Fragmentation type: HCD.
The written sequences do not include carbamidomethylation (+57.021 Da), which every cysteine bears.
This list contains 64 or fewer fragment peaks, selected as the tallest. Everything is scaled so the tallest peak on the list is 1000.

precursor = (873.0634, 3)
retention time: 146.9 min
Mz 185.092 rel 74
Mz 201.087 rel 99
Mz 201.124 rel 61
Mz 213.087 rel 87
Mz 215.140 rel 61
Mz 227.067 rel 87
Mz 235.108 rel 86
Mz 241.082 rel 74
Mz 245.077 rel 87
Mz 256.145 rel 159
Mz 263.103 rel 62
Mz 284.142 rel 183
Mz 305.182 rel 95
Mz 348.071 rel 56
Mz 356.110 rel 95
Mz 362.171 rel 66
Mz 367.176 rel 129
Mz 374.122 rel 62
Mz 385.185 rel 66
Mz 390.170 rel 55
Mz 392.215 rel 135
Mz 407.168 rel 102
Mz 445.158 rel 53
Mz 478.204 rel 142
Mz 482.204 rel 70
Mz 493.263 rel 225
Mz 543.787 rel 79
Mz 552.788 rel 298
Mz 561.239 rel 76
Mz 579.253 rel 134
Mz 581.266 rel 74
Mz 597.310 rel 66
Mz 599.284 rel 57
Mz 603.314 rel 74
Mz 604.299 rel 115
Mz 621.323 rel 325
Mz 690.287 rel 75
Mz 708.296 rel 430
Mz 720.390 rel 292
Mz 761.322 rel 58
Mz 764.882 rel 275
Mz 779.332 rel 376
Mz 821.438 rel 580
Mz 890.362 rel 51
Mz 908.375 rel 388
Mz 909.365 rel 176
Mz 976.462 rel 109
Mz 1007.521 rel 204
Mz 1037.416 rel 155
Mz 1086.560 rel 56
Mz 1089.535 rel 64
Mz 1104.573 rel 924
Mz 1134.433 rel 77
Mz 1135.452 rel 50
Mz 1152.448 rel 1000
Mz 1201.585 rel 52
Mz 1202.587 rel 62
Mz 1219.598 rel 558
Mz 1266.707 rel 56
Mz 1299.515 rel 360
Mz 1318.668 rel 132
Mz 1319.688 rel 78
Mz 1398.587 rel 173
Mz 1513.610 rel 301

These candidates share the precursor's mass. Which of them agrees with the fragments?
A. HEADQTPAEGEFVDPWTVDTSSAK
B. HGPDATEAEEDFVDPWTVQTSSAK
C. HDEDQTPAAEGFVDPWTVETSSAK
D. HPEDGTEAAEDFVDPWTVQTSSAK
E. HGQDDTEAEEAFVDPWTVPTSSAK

B
b and y ion matches: 5 for A, 23 for B, 3 for C, 17 for D and 3 for E.

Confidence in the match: 0.99
Labelled peaks: y3 = 305.182; y4 = 392.215; y5 = 493.263; y6 = 621.323; y7 = 720.390; y8 = 821.438; y9 = 1007.521; y10 = 1104.573; y10 2+ = 552.788; y11 = 1219.598; y12 = 1318.668; b4 = 407.168; b5 = 478.204; b6 = 579.253; b7 = 708.296; b8 = 779.332; b8 2+ = 390.170; b9 = 908.375; b10 = 1037.416; b11 = 1152.448; b12 = 1299.515; b13 = 1398.587; b14 = 1513.610; y2-NH3 = 201.124; y6-H2O = 603.314; y6-NH3 = 604.299; y10-H2O = 1086.560; y10-H2O 2+ = 543.787; y11-H2O = 1201.585; b6-H2O = 561.239; b7-H2O = 690.287; b8-H2O = 761.322; b9-H2O = 890.362; b11-H2O = 1134.433; internal PD-CO = 185.092; internal EA = 201.087; internal PD = 213.087; internal ED-H2O = 227.067; internal DF-CO = 235.108; internal ED = 245.077; internal PW-CO = 256.145; internal DF = 263.103; internal PW = 284.142; internal EED-H2O = 356.110; internal DFV = 362.171; internal PWT-H2O = 367.176; internal EED = 374.122; internal PWT = 385.185; internal AEED = 445.158; y11-H2O 13C = 1202.587